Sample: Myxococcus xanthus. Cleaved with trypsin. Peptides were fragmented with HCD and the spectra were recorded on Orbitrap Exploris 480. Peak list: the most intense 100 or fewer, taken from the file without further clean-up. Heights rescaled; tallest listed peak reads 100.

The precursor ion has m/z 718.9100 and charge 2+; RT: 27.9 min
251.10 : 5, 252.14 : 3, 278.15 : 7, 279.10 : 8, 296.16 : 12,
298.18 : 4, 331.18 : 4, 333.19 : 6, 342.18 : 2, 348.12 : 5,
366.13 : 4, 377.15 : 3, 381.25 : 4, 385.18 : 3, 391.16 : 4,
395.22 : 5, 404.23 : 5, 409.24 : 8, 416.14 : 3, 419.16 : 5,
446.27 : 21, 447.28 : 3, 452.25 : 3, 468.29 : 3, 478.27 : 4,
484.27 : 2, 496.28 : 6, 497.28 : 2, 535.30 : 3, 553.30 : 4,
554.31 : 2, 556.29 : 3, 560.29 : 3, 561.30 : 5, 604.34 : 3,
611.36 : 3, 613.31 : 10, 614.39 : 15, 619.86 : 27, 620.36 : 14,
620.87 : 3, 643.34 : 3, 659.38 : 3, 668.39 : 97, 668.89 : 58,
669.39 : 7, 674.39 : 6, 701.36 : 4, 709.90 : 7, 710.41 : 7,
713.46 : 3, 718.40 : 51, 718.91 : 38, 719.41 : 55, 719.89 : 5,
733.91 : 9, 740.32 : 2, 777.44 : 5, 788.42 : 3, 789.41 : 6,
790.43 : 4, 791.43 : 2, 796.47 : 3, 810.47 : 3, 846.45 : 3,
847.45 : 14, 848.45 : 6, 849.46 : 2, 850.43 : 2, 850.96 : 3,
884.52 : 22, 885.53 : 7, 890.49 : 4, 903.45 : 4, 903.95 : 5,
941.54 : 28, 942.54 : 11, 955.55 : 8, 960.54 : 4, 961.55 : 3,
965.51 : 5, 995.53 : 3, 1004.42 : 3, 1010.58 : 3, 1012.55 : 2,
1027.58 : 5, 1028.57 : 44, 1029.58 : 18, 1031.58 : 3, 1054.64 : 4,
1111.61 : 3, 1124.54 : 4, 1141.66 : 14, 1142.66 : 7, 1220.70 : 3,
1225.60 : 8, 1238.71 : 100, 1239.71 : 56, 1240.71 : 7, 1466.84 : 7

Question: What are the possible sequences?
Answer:
#1 TPPLSGPILDGITR 99%

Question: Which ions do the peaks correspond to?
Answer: 446.27 -> y4 | 561.30 -> y5 | 884.52 -> y8 | 941.54 -> y9 | 1028.57 -> y10 | 1141.66 -> y11 | 1238.71 -> y12 | 619.86 -> y12++ | 668.39 -> y13++ | 296.16 -> b3 | 409.24 -> b4 | 496.28 -> b5 | 553.30 -> b6 | 1220.70 -> y12-H2O | 659.38 -> y13-H2O++ | 278.15 -> b3-H2O | 381.25 -> a4 | 709.90 -> p-H2O++ | 718.91 -> p++ | 298.18 -> internal PLS | 452.25 -> internal PPLSG | 447.28 -> y4 isotope | 497.28 -> b5 isotope | 554.31 -> b6 isotope | 620.36 -> y12++ isotope | 620.87 -> y12++ 2nd isotope | 668.89 -> y13++ isotope | 669.39 -> y13++ 2nd isotope | 710.41 -> p-H2O++ isotope | 719.41 -> p++ isotope | 942.54 -> y9 isotope | 1029.58 -> y10 isotope | 1142.66 -> y11 isotope | 1239.71 -> y12 isotope | 1240.71 -> y12 2nd isotope

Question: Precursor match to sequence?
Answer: +1.4 ppm, based on a calculated m/z of 718.9090.

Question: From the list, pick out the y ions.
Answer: y4, y5, y8, y9, y10, y11, y12 and y13.